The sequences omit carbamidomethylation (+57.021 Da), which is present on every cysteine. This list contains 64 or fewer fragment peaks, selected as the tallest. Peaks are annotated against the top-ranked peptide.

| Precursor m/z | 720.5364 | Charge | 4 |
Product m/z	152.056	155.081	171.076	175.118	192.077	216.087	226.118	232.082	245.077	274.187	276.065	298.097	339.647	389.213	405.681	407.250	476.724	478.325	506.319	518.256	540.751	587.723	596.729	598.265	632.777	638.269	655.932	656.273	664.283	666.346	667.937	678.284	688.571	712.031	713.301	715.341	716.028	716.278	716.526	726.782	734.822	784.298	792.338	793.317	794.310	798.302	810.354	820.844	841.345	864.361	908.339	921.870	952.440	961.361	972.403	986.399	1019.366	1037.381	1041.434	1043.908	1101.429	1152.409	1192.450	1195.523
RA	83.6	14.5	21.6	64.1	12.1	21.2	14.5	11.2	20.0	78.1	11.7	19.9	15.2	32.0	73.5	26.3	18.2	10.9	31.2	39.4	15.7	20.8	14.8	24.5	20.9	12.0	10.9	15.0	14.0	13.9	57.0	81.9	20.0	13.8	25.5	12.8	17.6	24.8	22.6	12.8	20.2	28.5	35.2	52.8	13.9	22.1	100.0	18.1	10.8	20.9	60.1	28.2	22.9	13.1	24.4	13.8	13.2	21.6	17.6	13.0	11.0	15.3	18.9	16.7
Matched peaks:
| m/z | ion |
|---|---|
| 175.118 | y1 |
| 274.187 | y2 |
| 389.213 | y3 |
| 518.256 | y4 |
| 678.284 | y5 |
| 339.647 | y5^2+ |
| 793.317 | y6 |
| 908.339 | y7 |
| 1037.381 | y8 |
| 1152.409 | y9 |
| 407.250 | b3 |
| 506.319 | b4 |
| 666.346 | b5 |
| 952.440 | b8 |
| 476.724 | b8^2+ |
| 540.751 | b9^2+ |
| 1195.523 | b10 |
| 598.265 | b10^2+ |
| 734.822 | b12^2+ |
| 792.338 | b13^2+ |
| 820.844 | b14^2+ |
| 864.361 | b15^2+ |
| 921.870 | b16^2+ |
| 986.399 | b17^2+ |
| 1043.908 | b18^2+ |
| 1101.429 | b19^2+ |
| 1019.366 | y8-H2O |
| 478.325 | a4 |
| 716.028 | p-H2O^4+ |
| 716.278 | p-NH3^4+ |
| 245.077 | int. DE |
| 276.065 | int. DC |
| 716.526 | p-NH3^4+ iso1 |
Assignment: RHLVCNGDQDCLDGSDEDDCEDVR
Confidence: 99%
Competing matches: n/a
PTMs: only the fixed ones | Elemental formula: C109H171N37O49S3 | Calculated monoisotopic mass: 2878.1188 Da | Backbone bonds with an ion: 18 of 23 | Precursor neutral mass: 2878.116 Da

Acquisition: Proteolysis was carried out with trypsin. Ion dissociation was performed by HCD.